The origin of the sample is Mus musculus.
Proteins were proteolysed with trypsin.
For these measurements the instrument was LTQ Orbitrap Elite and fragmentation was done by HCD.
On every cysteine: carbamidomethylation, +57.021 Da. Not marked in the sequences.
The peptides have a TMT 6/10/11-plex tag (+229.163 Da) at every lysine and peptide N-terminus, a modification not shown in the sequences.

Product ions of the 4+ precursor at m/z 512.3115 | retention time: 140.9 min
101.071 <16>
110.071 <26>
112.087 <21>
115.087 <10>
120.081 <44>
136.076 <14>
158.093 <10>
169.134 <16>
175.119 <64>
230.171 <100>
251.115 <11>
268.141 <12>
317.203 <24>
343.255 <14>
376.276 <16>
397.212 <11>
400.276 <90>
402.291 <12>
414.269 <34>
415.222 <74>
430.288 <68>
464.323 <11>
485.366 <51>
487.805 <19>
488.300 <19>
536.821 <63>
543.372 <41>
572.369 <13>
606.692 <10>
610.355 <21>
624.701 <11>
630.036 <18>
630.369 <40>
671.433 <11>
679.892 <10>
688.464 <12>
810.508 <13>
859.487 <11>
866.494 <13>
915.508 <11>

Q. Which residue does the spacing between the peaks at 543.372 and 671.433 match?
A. That is a gap of 128.061, so it matches glutamine (Q) (residue mass 128.059).

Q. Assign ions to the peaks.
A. imm. Q (101.07), imm. R-NH3 (112.09), imm. F (120.08), y(1)-NH3 (158.09), y(1) (175.12), intact tag (230.17), b(1) (317.20), a(2) (402.29), b(5)²⁺ (414.27), b(2) (430.29), b(6)²⁺ (487.81), y(7)²⁺ (536.82), b(3) (543.37), y(8)²⁺ (610.36), b(4) (671.43), y(9)-NH3²⁺ (679.89), b(5)-NH3 (810.51), y(5)-NH3 (859.49)

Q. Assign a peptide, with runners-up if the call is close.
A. SLIQRFPVTNKER
Probability correct: 0.99
Also possible: none

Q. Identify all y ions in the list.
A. y1, y7 and y8.

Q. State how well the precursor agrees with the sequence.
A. m/z (calc) = 512.3111; error = +0.9 ppm.

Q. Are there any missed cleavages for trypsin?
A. 2 missed, following R5 and K11.

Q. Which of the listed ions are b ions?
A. b1, b2, b3, b4, b5 and b6.